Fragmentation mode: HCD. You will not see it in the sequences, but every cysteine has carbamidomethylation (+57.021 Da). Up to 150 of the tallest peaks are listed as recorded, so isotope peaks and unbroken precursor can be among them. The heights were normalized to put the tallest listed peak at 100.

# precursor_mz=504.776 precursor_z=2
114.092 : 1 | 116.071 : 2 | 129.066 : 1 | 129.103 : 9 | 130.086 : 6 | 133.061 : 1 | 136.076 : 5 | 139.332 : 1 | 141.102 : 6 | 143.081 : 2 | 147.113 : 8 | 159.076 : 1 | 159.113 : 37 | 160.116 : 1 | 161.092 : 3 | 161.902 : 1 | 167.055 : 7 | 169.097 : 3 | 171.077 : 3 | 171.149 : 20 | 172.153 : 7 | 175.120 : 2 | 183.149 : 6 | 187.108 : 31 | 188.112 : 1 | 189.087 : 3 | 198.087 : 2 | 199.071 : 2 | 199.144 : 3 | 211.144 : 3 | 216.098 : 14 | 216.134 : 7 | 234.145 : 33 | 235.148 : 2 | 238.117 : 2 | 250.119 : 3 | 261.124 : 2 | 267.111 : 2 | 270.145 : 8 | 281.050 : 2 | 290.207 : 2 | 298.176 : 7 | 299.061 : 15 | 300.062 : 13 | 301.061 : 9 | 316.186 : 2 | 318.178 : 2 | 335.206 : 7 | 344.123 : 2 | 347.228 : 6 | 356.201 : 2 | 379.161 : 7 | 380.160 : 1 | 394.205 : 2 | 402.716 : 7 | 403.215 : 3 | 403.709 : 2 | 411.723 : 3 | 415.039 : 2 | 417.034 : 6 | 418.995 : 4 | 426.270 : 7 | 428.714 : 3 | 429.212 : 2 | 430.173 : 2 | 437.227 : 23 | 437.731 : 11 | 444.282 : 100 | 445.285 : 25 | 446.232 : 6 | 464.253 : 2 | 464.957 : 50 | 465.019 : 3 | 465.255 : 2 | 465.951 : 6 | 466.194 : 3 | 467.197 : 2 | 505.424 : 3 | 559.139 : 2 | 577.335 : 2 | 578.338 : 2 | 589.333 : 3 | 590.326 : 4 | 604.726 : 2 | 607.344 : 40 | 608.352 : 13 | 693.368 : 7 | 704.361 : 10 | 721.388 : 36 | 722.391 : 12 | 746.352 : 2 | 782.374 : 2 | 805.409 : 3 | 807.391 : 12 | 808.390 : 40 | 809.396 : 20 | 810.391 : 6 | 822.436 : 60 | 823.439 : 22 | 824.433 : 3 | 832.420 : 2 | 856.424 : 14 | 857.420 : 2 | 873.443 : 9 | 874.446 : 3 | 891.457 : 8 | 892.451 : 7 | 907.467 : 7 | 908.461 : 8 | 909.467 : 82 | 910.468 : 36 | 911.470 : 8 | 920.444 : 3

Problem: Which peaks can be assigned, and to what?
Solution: 129.103 y1-H2O, 130.086 y1-NH3, 136.076 immonium Y, 147.113 y1, 159.113 a2, 160.116 a2 isotope, 161.092 int ST-CO, 169.097 b2-H2O, 171.077 int ST-H2O, 183.149 int PL-CO, 187.108 b2, 188.112 b2 isotope, 189.087 int ST, 198.087 int TN-H2O, 211.144 int PL, 216.098 int TN, 216.134 y2-H2O, 234.145 y2, 235.148 y2 isotope, 261.124 int YP, 270.145 b3-H2O, 298.176 int PLS, 347.228 y3, 379.161 int TNY, 402.716 y7-H2O++, 403.215 y7-H2O++ isotope, 411.723 y7++, 426.270 y4-H2O, 444.282 y4, 445.285 y4 isotope, 446.232 y8-H2O++, 466.194 int STNY, 467.197 int STNY isotope, 589.333 y5-H2O, 607.344 y5, 608.352 y5 isotope, 704.361 y6-NH3, 721.388 y6, 722.391 y6 isotope, 805.409 y7-NH3, 822.436 y7, 823.439 y7 isotope, 891.457 y8-H2O, 909.467 y8, 910.468 y8 isotope, 911.470 y8 2nd isotope

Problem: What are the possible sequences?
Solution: VSTNYPLSK
Match confidence: fairly high